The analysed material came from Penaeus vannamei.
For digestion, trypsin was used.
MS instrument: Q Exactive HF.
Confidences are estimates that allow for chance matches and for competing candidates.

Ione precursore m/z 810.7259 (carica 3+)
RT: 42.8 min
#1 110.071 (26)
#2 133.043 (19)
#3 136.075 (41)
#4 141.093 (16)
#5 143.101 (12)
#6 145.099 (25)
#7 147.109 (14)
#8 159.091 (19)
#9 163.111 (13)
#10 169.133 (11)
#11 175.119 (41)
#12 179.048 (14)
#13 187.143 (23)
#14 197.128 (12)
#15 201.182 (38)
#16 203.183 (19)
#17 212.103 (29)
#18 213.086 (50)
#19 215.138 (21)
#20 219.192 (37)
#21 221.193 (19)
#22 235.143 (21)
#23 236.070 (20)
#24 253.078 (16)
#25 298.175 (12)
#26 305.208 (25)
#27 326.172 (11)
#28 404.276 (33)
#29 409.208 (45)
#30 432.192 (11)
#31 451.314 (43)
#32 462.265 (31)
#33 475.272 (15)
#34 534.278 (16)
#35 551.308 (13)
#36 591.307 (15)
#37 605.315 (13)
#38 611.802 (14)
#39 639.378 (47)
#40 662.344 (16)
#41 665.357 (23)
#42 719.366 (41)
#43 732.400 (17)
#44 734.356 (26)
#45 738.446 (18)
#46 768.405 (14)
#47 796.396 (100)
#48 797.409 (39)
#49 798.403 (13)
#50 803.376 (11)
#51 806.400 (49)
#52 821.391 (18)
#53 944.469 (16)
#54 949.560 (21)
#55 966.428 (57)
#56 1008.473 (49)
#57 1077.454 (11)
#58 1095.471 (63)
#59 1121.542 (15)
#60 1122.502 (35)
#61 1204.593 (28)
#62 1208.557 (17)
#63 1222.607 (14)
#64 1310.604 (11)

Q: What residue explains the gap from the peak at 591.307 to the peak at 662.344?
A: The spacing of 71.037 matches alanine (A), whose residue mass is 71.037.

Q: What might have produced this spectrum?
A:
- [iTRAQ8plex]-VM[Oxidation]GGMPDITIEC[Carbamidomethyl]SGAESSIR, 0.99

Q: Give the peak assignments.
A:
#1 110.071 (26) [n/a]
#2 133.043 (19) [Imm-C(cam)]
#3 136.075 (41) [n/a]
#4 141.093 (16) [n/a]
#5 143.101 (12) [n/a]
#6 145.099 (25) [n/a]
#7 147.109 (14) [n/a]
#8 159.091 (19) [n/a]
#9 163.111 (13) [n/a]
#10 169.133 (11) [n/a]
#11 175.119 (41) [y1]
#12 179.048 (14) [n/a]
#13 187.143 (23) [n/a]
#14 197.128 (12) [n/a]
#15 201.182 (38) [n/a]
#16 203.183 (19) [n/a]
#17 212.103 (29) [n/a]
#18 213.086 (50) [n/a]
#19 215.138 (21) [n/a]
#20 219.192 (37) [n/a]
#21 221.193 (19) [n/a]
#22 235.143 (21) [n/a]
#23 236.070 (20) [n/a]
#24 253.078 (16) [n/a]
#25 298.175 (12) [n/a]
#26 305.208 (25) [n/a]
#27 326.172 (11) [int(PDI)]
#28 404.276 (33) [b1]
#29 409.208 (45) [n/a]
#30 432.192 (11) [n/a]
#31 451.314 (43) [n/a]
#32 462.265 (31) [y4]
#33 475.272 (15) [n/a]
#34 534.278 (16) [n/a]
#35 551.308 (13) [n/a]
#36 591.307 (15) [y5]
#37 605.315 (13) [n/a]
#38 611.802 (14) [n/a]
#39 639.378 (47) [n/a]
#40 662.344 (16) [y6]
#41 665.357 (23) [b4]
#42 719.366 (41) [y7]
#43 732.400 (17) [b5-CH4SO]
#44 734.356 (26) [n/a]
#45 738.446 (18) [n/a]
#46 768.405 (14) [a5]
#47 796.396 (100) [b5]
#48 797.409 (39) [n/a]
#49 798.403 (13) [n/a]
#50 803.376 (11) [n/a]
#51 806.400 (49) [y8]
#52 821.391 (18) [n/a]
#53 944.469 (16) [n/a]
#54 949.560 (21) [n/a]
#55 966.428 (57) [y9]
#56 1008.473 (49) [b7]
#57 1077.454 (11) [y10-H2O]
#58 1095.471 (63) [y10]
#59 1121.542 (15) [n/a]
#60 1122.502 (35) [n/a]
#61 1204.593 (28) [b9-H2O]
#62 1208.557 (17) [y11]
#63 1222.607 (14) [b9]
#64 1310.604 (11) [n/a]

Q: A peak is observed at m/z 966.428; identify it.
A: m/z 966.428 = y9; the last 9 residues (CSGAESSIR), charge 1+.

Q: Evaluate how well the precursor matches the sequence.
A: Against the calculated m/z of 810.7254, the error is +0.6 ppm.